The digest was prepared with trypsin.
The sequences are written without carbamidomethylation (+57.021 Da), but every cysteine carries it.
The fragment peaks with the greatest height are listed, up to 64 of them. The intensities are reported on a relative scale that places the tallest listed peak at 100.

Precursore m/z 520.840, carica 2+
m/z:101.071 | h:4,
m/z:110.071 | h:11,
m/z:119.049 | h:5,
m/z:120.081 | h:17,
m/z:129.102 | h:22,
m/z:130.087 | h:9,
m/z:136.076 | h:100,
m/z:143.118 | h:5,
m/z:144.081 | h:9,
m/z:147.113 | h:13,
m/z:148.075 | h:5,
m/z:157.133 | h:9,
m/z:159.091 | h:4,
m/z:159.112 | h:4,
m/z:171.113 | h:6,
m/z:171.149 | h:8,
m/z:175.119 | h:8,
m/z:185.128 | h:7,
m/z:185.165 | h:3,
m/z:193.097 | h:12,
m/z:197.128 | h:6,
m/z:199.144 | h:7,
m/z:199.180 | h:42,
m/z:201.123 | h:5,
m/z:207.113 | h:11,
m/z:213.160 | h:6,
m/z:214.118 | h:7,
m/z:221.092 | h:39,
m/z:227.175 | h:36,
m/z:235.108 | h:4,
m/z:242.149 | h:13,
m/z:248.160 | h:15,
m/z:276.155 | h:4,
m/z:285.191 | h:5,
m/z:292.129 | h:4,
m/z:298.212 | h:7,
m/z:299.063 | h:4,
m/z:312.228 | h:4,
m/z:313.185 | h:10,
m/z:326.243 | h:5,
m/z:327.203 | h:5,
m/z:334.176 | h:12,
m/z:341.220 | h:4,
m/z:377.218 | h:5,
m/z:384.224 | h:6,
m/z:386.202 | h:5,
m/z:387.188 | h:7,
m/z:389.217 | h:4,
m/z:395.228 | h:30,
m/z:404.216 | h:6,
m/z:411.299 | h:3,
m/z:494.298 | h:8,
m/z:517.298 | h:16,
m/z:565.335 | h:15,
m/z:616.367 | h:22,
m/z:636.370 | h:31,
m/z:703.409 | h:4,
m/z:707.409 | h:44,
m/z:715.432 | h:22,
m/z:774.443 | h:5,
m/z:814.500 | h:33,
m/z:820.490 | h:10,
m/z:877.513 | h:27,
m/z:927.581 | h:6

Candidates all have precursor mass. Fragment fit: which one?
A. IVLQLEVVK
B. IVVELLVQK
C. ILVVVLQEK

C, which is ILVVVLQEK. A count of matched b and y ions gives 5 for A, 4 for B and 10 for C.

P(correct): 99%
Peak annotations: a(2) 199.180 | b(2) 227.175 | y(7) 814.500 | y(1)-H2O 129.102 | y(5) 616.367 | y(6) 715.432 | y(4) 517.298 | y(1) 147.113 | y(1)-NH3 130.087 | internal VVV 298.212 | y(3)-NH3 387.188 | y(8) 927.581 | y(3) 404.216 | b(3) 326.243 | y(3)-H2O 386.202 | Q immonium 101.071 | y(2) 276.155 | internal LVV 312.228 | internal VLQ 341.220 | internal LVVV 411.299